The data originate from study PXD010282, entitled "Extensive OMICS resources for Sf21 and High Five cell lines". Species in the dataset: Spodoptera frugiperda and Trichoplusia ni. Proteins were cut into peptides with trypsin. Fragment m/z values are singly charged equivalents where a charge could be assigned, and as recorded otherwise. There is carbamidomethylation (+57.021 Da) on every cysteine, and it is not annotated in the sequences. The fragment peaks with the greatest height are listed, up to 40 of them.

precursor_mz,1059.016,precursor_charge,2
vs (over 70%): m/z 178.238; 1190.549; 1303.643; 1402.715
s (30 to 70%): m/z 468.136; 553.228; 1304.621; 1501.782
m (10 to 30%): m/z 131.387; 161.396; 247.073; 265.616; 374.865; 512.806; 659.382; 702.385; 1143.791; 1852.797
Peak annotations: y6 659.382; y11 1190.549; y12 1303.643; y13 1402.715; y14 1501.782
Peptide matches:
#1 QGDDSIVVITGDEENVLDAK | 0.90
PTMs: none
Intensity explained: 47%
Cleavages seen: 5 of 19
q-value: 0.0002
Protein's organism: Trichoplusia ni
Observed mass: 2116.017 Da
Order not shown by the fragments: Q1-I6, T10-E14, N15-K20